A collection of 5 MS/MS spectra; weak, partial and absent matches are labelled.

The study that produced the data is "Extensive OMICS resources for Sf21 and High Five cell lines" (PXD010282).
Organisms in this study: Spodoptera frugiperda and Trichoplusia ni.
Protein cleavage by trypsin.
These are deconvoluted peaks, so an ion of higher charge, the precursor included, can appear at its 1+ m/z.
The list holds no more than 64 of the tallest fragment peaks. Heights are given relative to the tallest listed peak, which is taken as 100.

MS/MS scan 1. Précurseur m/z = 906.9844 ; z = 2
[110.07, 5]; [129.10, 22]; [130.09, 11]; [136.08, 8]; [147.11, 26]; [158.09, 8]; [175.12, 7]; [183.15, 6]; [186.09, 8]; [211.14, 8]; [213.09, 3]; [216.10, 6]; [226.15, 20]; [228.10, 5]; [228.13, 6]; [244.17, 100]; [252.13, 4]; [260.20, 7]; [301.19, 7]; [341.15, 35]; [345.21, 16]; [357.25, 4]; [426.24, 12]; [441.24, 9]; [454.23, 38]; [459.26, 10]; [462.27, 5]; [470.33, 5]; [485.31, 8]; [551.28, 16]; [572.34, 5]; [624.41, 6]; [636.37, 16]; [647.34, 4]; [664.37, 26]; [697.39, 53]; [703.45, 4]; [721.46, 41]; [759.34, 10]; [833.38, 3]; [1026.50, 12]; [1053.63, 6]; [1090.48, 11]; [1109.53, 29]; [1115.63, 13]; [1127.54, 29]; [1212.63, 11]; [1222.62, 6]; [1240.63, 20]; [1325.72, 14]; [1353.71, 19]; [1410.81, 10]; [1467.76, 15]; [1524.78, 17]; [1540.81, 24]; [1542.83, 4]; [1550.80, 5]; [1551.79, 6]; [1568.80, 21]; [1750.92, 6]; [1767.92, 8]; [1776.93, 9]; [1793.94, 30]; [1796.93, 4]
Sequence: NATDNSRPAVTIINTPK picked at isotope +1
Conf.: very strong
Peak labels:
[110.07, 5] <unknown>; [129.10, 22] <y1-18>; [130.09, 11] <y1-17>; [136.08, 8] <unknown>; [147.11, 26] <y1>; [158.09, 8] <a2>; [175.12, 7] <unknown>; [183.15, 6] <unknown>; [186.09, 8] <b2>; [211.14, 8] <unknown>; [213.09, 3] <unknown>; [216.10, 6] <int(NT)>; [226.15, 20] <y2-18>; [228.10, 5] <unknown>; [228.13, 6] <int(IN)>; [244.17, 100] <y2>; [252.13, 4] <unknown>; [260.20, 7] <unknown>; [301.19, 7] <unknown>; [341.15, 35] <unknown>; [345.21, 16] <y3>; [357.25, 4] <unknown>; [426.24, 12] <int(INTP)>; [441.24, 9] <y4-18>; [454.23, 38] <unknown>; [459.26, 10] <y4>; [462.27, 5] <unknown>; [470.33, 5] <unknown>; [485.31, 8] <unknown>; [551.28, 16] <unknown>; [572.34, 5] <y5>; [624.41, 6] <unknown>; [636.37, 16] <unknown>; [647.34, 4] <unknown>; [664.37, 26] <unknown>; [697.39, 53] <y13-17(2+)>; [703.45, 4] <unknown>; [721.46, 41] <unknown>; [759.34, 10] <b7>; [833.38, 3] <unknown>; [1026.50, 12] <b10>; [1053.63, 6] <y10>; [1090.48, 11] <unknown>; [1109.53, 29] <b11-18>; [1115.63, 13] <unknown>; [1127.54, 29] <b11>; [1212.63, 11] <a12>; [1222.62, 6] <b12-18>; [1240.63, 20] <b12>; [1325.72, 14] <a13>; [1353.71, 19] <b13>; [1410.81, 10] <y13>; [1467.76, 15] <b14>; [1524.78, 17] <unknown>; [1540.81, 24] <a15>; [1542.83, 4] <unknown>; [1550.80, 5] <b15-18>; [1551.79, 6] <b15-17>; [1568.80, 21] <b15>; [1750.92, 6] <unknown>; [1767.92, 8] <unknown>; [1776.93, 9] <unknown>; [1793.94, 30] <unknown>; [1796.93, 4] <unknown>

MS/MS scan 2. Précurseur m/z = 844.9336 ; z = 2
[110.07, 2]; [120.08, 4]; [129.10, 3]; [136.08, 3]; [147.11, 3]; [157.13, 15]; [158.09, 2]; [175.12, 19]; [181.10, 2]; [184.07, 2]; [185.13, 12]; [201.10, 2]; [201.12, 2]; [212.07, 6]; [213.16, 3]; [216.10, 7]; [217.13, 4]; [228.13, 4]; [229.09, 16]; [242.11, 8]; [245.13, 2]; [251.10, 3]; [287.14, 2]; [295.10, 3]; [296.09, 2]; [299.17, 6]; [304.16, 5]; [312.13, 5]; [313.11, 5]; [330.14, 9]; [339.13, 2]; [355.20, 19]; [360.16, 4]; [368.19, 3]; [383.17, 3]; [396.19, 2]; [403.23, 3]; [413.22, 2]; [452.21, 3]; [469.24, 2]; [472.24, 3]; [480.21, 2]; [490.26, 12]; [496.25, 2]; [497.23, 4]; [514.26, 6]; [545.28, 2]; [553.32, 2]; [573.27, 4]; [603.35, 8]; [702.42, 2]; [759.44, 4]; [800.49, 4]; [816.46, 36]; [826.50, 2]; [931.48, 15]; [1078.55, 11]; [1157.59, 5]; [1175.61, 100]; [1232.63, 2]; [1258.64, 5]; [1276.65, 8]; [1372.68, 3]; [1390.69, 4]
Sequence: ALNNTPFN[Deamidated]GGVISVER
Conf.: very strong
Peak labels:
[110.07, 2] <unknown>; [120.08, 4] <immonium F>; [129.10, 3] <unknown>; [136.08, 3] <unknown>; [147.11, 3] <unknown>; [157.13, 15] <a2>; [158.09, 2] <y1-17>; [175.12, 19] <y1>; [181.10, 2] <unknown>; [184.07, 2] <unknown>; [185.13, 12] <b2>; [201.10, 2] <int(NN-28)>; [201.12, 2] <int(IS)>; [212.07, 6] <unknown>; [213.16, 3] <int(VI)>; [216.10, 7] <int(NT)>; [217.13, 4] <int(PF-28)>; [228.13, 4] <int(LN)>; [229.09, 16] <int(NN)>; [242.11, 8] <unknown>; [245.13, 2] <int(PF)>; [251.10, 3] <unknown>; [287.14, 2] <y2-17>; [295.10, 3] <unknown>; [296.09, 2] <unknown>; [299.17, 6] <b3>; [304.16, 5] <y2>; [312.13, 5] <int(NNT-18)>; [313.11, 5] <unknown>; [330.14, 9] <int(NNT)>; [339.13, 2] <unknown>; [355.20, 19] <unknown>; [360.16, 4] <int(PFN[Deamidated])>; [368.19, 3] <unknown>; [383.17, 3] <unknown>; [396.19, 2] <b4-17>; [403.23, 3] <y3>; [413.22, 2] <b4>; [452.21, 3] <unknown>; [469.24, 2] <unknown>; [472.24, 3] <unknown>; [480.21, 2] <unknown>; [490.26, 12] <y4>; [496.25, 2] <b5-18>; [497.23, 4] <b5-17>; [514.26, 6] <b5>; [545.28, 2] <unknown>; [553.32, 2] <unknown>; [573.27, 4] <int(PFN[Deamidated]GGV)>; [603.35, 8] <y5>; [702.42, 2] <y6>; [759.44, 4] <y7>; [800.49, 4] <unknown>; [816.46, 36] <y8>; [826.50, 2] <unknown>; [931.48, 15] <y9>; [1078.55, 11] <y10>; [1157.59, 5] <y11-18>; [1175.61, 100] <y11>; [1232.63, 2] <unknown>; [1258.64, 5] <y12-18>; [1276.65, 8] <y12>; [1372.68, 3] <y13-18>; [1390.69, 4] <y13>

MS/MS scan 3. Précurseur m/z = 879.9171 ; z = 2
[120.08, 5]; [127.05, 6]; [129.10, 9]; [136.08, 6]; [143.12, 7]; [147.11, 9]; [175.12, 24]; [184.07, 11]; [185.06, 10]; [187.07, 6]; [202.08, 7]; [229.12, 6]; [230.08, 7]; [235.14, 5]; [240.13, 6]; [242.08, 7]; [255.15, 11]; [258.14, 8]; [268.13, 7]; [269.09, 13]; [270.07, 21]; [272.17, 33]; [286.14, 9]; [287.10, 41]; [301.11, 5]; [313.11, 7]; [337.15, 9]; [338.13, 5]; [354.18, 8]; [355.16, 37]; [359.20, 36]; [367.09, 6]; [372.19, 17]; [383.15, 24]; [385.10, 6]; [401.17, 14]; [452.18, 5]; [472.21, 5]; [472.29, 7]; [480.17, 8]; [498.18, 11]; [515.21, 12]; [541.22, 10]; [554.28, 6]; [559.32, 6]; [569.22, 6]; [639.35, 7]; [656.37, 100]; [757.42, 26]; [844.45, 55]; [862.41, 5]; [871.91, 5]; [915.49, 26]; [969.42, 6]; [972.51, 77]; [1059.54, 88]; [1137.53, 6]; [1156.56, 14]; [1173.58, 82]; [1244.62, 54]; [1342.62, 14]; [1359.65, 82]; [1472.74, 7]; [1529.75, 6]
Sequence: NN[Deamidated]GIDANSGASTPSLSPR
Conf.: very strong
Peak labels:
[120.08, 5] <unknown>; [127.05, 6] <unknown>; [129.10, 9] <unknown>; [136.08, 6] <unknown>; [143.12, 7] <unknown>; [147.11, 9] <unknown>; [175.12, 24] <y1>; [184.07, 11] <unknown>; [185.06, 10] <unknown>; [187.07, 6] <int(DA)>; [202.08, 7] <a2>; [229.12, 6] <int(ID)>; [230.08, 7] <b2>; [235.14, 5] <unknown>; [240.13, 6] <unknown>; [242.08, 7] <unknown>; [255.15, 11] <y2-17>; [258.14, 8] <unknown>; [268.13, 7] <unknown>; [269.09, 13] <b3-18>; [270.07, 21] <b3-17>; [272.17, 33] <y2>; [286.14, 9] <int(N[Deamidated]GI)>; [287.10, 41] <b3>; [301.11, 5] <int(DAN)>; [313.11, 7] <unknown>; [337.15, 9] <unknown>; [338.13, 5] <unknown>; [354.18, 8] <unknown>; [355.16, 37] <unknown>; [359.20, 36] <y3>; [367.09, 6] <unknown>; [372.19, 17] <unknown>; [383.15, 24] <b4-17>; [385.10, 6] <unknown>; [401.17, 14] <int(N[Deamidated]GID)>; [452.18, 5] <unknown>; [472.21, 5] <unknown>; [472.29, 7] <y4>; [480.17, 8] <unknown>; [498.18, 11] <b5-17>; [515.21, 12] <b5>; [541.22, 10] <unknown>; [554.28, 6] <unknown>; [559.32, 6] <y5>; [569.22, 6] <b6-17>; [639.35, 7] <y6-17>; [656.37, 100] <y6>; [757.42, 26] <y7>; [844.45, 55] <y8>; [862.41, 5] <unknown>; [871.91, 5] <unknown>; [915.49, 26] <y9>; [969.42, 6] <unknown>; [972.51, 77] <y10>; [1059.54, 88] <y11>; [1137.53, 6] <unknown>; [1156.56, 14] <y12-17>; [1173.58, 82] <y12>; [1244.62, 54] <y13>; [1342.62, 14] <y14-17>; [1359.65, 82] <y14>; [1472.74, 7] <y15>; [1529.75, 6] <y16>

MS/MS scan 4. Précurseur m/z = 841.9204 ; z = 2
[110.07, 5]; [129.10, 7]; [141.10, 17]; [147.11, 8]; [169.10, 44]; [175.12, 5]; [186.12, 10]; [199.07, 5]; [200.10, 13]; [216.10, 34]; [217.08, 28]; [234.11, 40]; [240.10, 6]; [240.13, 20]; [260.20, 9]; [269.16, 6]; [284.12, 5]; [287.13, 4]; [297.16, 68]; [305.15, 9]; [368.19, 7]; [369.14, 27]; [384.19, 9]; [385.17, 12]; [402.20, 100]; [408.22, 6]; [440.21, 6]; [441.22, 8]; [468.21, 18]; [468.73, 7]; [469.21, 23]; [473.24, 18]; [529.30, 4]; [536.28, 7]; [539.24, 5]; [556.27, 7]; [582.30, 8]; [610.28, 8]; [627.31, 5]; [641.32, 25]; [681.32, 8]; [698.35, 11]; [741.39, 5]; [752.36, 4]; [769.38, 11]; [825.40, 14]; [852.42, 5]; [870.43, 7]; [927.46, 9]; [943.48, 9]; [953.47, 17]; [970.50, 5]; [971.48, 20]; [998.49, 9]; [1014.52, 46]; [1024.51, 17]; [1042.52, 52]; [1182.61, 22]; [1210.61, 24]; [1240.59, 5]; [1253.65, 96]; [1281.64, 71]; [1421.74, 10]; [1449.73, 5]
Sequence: [Formyl]-IREEAAATTAPAAPAQS
Conf.: moderate
Peak labels:
[110.07, 5] <unknown>; [129.10, 7] <unknown>; [141.10, 17] <int(AP-28)>; [147.11, 8] <unknown>; [169.10, 44] <int(AP)>; [175.12, 5] <unknown>; [186.12, 10] <unknown>; [199.07, 5] <unknown>; [200.10, 13] <int(AQ)>; [216.10, 34] <y2-18>; [217.08, 28] <y2-17>; [234.11, 40] <y2>; [240.10, 6] <unknown>; [240.13, 20] <int(APA)>; [260.20, 9] <unknown>; [269.16, 6] <unknown>; [284.12, 5] <unknown>; [287.13, 4] <y3-18>; [297.16, 68] <int(PAQ)>; [305.15, 9] <y3>; [368.19, 7] <int(APAQ)>; [369.14, 27] <unknown>; [384.19, 9] <y4-18>; [385.17, 12] <y4-17>; [402.20, 100] <y4>; [408.22, 6] <int(PAAPA)>; [440.21, 6] <unknown>; [441.22, 8] <unknown>; [468.21, 18] <unknown>; [468.73, 7] <unknown>; [469.21, 23] <unknown>; [473.24, 18] <y5>; [529.30, 4] <unknown>; [536.28, 7] <int(PAAPAQ)>; [539.24, 5] <b4-17>; [556.27, 7] <b4>; [582.30, 8] <unknown>; [610.28, 8] <b5-17>; [627.31, 5] <b5>; [641.32, 25] <y7>; [681.32, 8] <b6-17>; [698.35, 11] <b6>; [741.39, 5] <a7>; [752.36, 4] <b7-17>; [769.38, 11] <b7>; [825.40, 14] <unknown>; [852.42, 5] <b8-18>; [870.43, 7] <b8>; [927.46, 9] <unknown>; [943.48, 9] <a9>; [953.47, 17] <b9-18>; [970.50, 5] <unknown>; [971.48, 20] <b9>; [998.49, 9] <unknown>; [1014.52, 46] <a10>; [1024.51, 17] <b10-18>; [1042.52, 52] <b10>; [1182.61, 22] <a12>; [1210.61, 24] <b12>; [1240.59, 5] <unknown>; [1253.65, 96] <a13>; [1281.64, 71] <b13>; [1421.74, 10] <a15>; [1449.73, 5] <b15>

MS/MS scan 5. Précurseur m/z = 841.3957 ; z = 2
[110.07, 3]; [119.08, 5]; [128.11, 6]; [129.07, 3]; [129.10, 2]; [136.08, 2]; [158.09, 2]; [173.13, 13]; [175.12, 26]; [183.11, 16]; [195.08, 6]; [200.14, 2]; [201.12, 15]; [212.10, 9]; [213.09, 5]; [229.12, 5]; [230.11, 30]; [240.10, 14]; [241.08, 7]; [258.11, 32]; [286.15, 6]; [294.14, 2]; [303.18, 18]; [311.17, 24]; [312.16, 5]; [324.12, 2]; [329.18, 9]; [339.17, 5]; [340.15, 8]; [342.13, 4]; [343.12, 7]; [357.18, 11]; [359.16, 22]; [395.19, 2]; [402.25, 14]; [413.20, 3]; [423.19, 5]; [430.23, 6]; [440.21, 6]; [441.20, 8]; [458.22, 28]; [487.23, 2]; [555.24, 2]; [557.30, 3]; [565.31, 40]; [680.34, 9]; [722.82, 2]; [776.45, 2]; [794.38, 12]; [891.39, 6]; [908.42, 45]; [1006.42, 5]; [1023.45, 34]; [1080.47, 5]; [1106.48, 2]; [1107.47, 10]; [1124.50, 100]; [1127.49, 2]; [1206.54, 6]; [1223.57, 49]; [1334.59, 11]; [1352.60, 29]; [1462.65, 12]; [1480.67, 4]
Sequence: VTQEVTDNNDYVQR picked at isotope +1
Conf.: very strong
Peak labels:
[110.07, 3] <unknown>; [119.08, 5] <unknown>; [128.11, 6] <unknown>; [129.07, 3] <unknown>; [129.10, 2] <unknown>; [136.08, 2] <immonium Y>; [158.09, 2] <y1-17>; [173.13, 13] <a2>; [175.12, 26] <y1>; [183.11, 16] <b2-18>; [195.08, 6] <unknown>; [200.14, 2] <unknown>; [201.12, 15] <b2>; [212.10, 9] <int(TQ-18)>; [213.09, 5] <unknown>; [229.12, 5] <int(EV)>; [230.11, 30] <int(TQ)>; [240.10, 14] <int(QE-18)>; [241.08, 7] <unknown>; [258.11, 32] <int(QE)>; [286.15, 6] <y2-17>; [294.14, 2] <unknown>; [303.18, 18] <y2>; [311.17, 24] <b3-18>; [312.16, 5] <b3-17>; [324.12, 2] <unknown>; [329.18, 9] <b3>; [339.17, 5] <int(QEV-18)>; [340.15, 8] <unknown>; [342.13, 4] <unknown>; [343.12, 7] <unknown>; [357.18, 11] <int(QEV)>; [359.16, 22] <int(TQE)>; [395.19, 2] <unknown>; [402.25, 14] <y3>; [413.20, 3] <unknown>; [423.19, 5] <unknown>; [430.23, 6] <a4>; [440.21, 6] <b4-18>; [441.20, 8] <b4-17>; [458.22, 28] <b4>; [487.23, 2] <unknown>; [555.24, 2] <unknown>; [557.30, 3] <b5>; [565.31, 40] <y4>; [680.34, 9] <y5>; [722.82, 2] <unknown>; [776.45, 2] <unknown>; [794.38, 12] <y6>; [891.39, 6] <y7-17>; [908.42, 45] <y7>; [1006.42, 5] <y8-17>; [1023.45, 34] <y8>; [1080.47, 5] <unknown>; [1106.48, 2] <y9-18>; [1107.47, 10] <y9-17>; [1124.50, 100] <y9>; [1127.49, 2] <unknown>; [1206.54, 6] <y10-17>; [1223.57, 49] <y10>; [1334.59, 11] <y11-18>; [1352.60, 29] <y11>; [1462.65, 12] <y12-18>; [1480.67, 4] <y12>